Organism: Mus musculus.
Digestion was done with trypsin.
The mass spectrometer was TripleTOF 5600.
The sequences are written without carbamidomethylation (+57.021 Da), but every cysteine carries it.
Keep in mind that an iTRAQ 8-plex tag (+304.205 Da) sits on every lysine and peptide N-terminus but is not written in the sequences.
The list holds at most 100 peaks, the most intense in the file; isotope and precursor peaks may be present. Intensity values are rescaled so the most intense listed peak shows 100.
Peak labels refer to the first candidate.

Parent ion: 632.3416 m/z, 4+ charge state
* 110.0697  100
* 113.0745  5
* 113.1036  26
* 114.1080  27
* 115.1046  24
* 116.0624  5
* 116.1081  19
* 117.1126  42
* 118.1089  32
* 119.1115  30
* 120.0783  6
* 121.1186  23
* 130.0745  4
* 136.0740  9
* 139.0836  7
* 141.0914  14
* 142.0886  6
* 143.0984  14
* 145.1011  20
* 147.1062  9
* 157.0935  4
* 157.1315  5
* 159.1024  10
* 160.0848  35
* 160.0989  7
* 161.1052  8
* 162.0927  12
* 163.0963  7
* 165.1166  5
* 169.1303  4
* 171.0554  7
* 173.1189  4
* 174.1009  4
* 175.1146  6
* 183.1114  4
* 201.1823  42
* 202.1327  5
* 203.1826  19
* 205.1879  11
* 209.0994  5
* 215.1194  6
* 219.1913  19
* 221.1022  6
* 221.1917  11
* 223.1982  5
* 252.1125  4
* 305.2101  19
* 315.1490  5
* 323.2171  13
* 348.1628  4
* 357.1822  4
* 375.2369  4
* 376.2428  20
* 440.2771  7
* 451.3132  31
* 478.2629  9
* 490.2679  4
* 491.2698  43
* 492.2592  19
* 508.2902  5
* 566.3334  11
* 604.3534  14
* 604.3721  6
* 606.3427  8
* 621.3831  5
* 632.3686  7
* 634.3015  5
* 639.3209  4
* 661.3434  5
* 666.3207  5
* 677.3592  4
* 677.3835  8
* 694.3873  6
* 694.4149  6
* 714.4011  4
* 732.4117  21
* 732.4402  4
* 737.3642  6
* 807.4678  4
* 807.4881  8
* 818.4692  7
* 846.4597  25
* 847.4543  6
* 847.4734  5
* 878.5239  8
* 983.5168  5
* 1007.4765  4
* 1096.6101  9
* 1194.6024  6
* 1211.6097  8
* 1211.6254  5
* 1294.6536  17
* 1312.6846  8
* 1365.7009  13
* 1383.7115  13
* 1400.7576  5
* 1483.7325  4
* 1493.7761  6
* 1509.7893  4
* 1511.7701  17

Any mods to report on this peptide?
No, none.

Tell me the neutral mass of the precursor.
It is 2525.337 Da, since (m/z − 1.00728) × 4 gives that value.

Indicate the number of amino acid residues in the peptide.
17 residues long.

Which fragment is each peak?
imm(H) 110.0697
b2 491.2698
tag reporter 117.1126
tag reporter 118.1089
y1 451.3132
tag reporter 119.1115
tag reporter 114.1080
tag reporter 113.1036
b5 846.4597
tag reporter 115.1046
tag reporter 121.1186
b4 732.4117
b1 376.2428
tag ion 305.2101
tag reporter 116.1081
b6(2+) 492.2592
b9-H2O 1294.6536
b11 1511.7701
b3 604.3534
b10-H2O 1365.7009
b10 1383.7115
y2 566.3334
b7 1096.6101
y3-NH3 677.3835
y4 807.4881
b9 1312.6846
y5 878.5239
a5 818.4692
b11-H2O 1493.7761
y3 694.4149
b8-NH3 1194.6024
b6 983.5168
b8 1211.6254
y6(2+) 508.2902
b4-H2O 714.4011

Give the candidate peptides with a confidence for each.
#1 ADLQNHLDTAQHALQDK, confident, 99%

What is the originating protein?
Early endosome antigen 1 (Eea1, Q8BL66), residues 663 to 679.

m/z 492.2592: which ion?
m/z 492.2592 = b6(2+); the first 6 residues (ADLQNH), charge 2+.